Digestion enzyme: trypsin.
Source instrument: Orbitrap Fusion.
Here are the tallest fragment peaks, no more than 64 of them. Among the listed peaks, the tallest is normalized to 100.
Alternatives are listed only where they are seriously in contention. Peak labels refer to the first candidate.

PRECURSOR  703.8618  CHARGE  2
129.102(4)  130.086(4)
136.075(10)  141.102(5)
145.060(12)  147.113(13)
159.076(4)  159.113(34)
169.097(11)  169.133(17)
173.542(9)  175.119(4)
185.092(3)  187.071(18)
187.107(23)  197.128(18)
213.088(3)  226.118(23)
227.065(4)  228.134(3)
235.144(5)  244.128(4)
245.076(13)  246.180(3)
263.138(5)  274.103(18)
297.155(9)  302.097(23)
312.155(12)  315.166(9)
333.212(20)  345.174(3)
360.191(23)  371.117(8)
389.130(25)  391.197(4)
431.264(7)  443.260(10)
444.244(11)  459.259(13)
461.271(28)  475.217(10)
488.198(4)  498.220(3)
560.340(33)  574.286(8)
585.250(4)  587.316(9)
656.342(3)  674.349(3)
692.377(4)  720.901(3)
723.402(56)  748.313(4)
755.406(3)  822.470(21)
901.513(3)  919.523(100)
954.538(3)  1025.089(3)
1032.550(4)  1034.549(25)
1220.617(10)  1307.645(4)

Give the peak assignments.
  147.113 y1 +K
  246.180 y2 +V
  333.212 y3 +S
  461.271 y4 +Q
  560.340 y5 +V
  723.402 y6 +Y
  822.470 y7 +V
  919.523 y8 +P
  1034.549 y9 +D
  1220.617 y11 +GE
  1307.645 y12 +S
  187.107 b2 +VS
  244.128 b3 +G
  488.198 b5 +ED
  585.250 b6 +P
  129.102 y1-H2O
  130.086 y1-NH3
  443.260 y4-H2O
  444.244 y4-NH3
  901.513 y8-H2O
  169.097 b2-H2O
  226.118 b3-H2O
  159.113 a2
  145.060 int SG
  159.076 int GE-CO
  169.133 int PV-CO
  185.092 int DP-CO
  187.071 int GE
  197.128 int PV
  213.088 int DP
  227.065 int ED-H2O
  228.134 int VQ
  235.144 int VY-CO
  245.076 int ED
  263.138 int VY
  274.103 int SGE
  297.155 int VQS-H2O
  302.097 int GED
  312.155 int DPV
  315.166 int VQS
  360.191 int PVY
  389.130 int SGED
  391.197 int YVQ
  459.259 int PVYV
  475.217 int DPVY
  587.316 int PVYVQ
  674.349 int PVYVQS
  136.075 imm. Y

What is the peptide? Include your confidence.
* VSGEDPVYVQSVK (almost certain)

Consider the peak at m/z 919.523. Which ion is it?
The ion y8 gives the peak at m/z 919.523; it corresponds to the last 8 residues (PVYVQSVK), charge 1+.

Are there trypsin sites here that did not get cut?
No site was missed.

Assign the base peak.
The ion y8 gives the peak at m/z 919.523; it corresponds to the last 8 residues (PVYVQSVK), charge 1+.